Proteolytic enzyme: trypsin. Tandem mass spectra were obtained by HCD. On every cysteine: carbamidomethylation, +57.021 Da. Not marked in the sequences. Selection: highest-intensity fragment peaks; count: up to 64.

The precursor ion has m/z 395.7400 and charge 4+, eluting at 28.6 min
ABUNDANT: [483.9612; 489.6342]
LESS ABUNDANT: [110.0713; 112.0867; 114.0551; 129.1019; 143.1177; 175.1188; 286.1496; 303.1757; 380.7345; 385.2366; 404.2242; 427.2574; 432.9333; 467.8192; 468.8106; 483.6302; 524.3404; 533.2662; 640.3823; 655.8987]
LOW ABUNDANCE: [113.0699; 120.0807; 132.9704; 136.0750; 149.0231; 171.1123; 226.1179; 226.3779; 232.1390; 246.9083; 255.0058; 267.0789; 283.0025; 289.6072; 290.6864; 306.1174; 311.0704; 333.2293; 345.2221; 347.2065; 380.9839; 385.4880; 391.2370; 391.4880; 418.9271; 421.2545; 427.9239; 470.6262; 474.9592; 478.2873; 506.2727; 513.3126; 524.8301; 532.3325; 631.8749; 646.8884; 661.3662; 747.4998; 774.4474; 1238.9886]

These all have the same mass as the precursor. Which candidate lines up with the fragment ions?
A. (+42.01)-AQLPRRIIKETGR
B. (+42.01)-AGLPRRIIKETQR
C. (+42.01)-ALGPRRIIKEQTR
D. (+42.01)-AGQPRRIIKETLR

B
Series b and y, matched ions: 4 for A, 12 for B, 10 for C and 4 for D.

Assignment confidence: firm
Ions assigned:
ion	m/z
y1	175.1188
y2	303.1757
y3	404.2242
y4	533.2662
y5	661.3662
y6	774.4474
y10+++	432.9333
y11+++	470.6262
y12+++	489.6342
b1	114.0551
b6++	347.2065
b9++	524.3404
y2-NH3	286.1496
y8-H2O++	513.3126
y10-NH3++	640.3823
precursor-H2O++++	391.2370
precursor-NH3++++	391.4880
internal-GL-CO	143.1177
internal-GL	171.1123
immonium R-NH3	112.0867